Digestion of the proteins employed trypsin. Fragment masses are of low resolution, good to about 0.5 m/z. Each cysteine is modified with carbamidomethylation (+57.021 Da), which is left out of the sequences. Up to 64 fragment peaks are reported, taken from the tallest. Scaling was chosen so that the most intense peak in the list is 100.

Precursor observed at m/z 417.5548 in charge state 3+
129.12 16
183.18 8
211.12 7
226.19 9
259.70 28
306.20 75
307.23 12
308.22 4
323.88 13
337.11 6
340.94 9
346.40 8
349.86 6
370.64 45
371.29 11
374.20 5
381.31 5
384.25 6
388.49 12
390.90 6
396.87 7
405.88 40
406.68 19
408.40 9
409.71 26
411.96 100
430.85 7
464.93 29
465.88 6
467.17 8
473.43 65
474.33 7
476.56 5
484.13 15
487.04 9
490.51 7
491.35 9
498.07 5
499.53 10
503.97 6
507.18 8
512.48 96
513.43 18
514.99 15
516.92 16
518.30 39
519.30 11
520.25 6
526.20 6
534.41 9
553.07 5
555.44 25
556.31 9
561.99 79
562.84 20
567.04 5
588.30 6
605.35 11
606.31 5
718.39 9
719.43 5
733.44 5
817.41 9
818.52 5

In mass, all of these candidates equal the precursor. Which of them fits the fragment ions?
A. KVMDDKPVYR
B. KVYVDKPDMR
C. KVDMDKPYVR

B.

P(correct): 0.99
Fragment assignments: 259.70 -> y4(2+); 306.20 -> y2; 323.88 -> y5(2+); 374.20 -> b3-17; 381.31 -> y6(2+); 411.96 -> prec-18(3+); 430.85 -> y7(2+); 473.43 -> b8(2+); 490.51 -> b4; 512.48 -> y8(2+); 518.30 -> y4; 519.30 -> y4 M+1; 561.99 -> y9(2+); 605.35 -> b5; 606.31 -> b5 M+1; 733.44 -> b6